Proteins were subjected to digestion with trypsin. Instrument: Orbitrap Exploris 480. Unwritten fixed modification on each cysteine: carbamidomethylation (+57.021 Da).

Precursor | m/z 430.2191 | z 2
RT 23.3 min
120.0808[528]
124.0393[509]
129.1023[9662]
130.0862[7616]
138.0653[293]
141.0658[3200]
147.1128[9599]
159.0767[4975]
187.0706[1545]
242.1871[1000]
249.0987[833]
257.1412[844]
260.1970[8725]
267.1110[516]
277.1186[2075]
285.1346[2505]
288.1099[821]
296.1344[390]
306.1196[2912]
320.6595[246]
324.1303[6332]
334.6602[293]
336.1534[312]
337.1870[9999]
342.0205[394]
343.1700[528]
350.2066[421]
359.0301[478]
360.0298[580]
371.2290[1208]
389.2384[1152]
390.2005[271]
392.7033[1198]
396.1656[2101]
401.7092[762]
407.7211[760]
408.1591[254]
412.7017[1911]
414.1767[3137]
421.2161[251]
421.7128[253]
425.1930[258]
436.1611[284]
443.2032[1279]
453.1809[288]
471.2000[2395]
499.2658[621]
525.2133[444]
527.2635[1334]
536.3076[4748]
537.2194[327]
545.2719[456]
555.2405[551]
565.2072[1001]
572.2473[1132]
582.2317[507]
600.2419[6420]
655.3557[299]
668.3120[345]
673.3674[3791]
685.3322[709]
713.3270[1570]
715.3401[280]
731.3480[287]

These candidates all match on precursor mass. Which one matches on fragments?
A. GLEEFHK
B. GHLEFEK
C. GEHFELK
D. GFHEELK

C, sequence GEHFELK.

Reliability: confident
Peak annotations:
| m/z | ion |
|---|---|
| 120.08 | immonium F |
| 129.10 | y1-H2O |
| 130.09 | y1-NH3 |
| 147.11 | y1 |
| 159.08 | a2 |
| 187.07 | b2 |
| 242.19 | y2-H2O |
| 249.10 | internal-EH-H2O |
| 257.14 | internal-HF-CO |
| 260.20 | y2 |
| 267.11 | internal-EH |
| 277.12 | internal-FE |
| 285.13 | internal-HF |
| 296.13 | a3 |
| 306.12 | b3-H2O |
| 324.13 | b3 |
| 337.19 | y5²⁺ |
| 371.23 | y3-H2O |
| 389.24 | y3 |
| 390.20 | internal-FEL |
| 392.70 | y6-H2O²⁺ |
| 396.17 | internal-EHF-H2O |
| 401.71 | y6²⁺ |
| 414.18 | internal-EHF |
| 421.22 | prec-H2O²⁺ |
| 443.20 | a4 |
| 471.20 | b4 |
| 527.26 | internal-HFEL |
| 536.31 | y4 |
| 572.25 | a5 |
| 582.23 | b5-H2O |
| 600.24 | b5 |
| 655.36 | y5-H2O |
| 673.37 | y5 |
| 685.33 | a6 |
| 713.33 | b6 |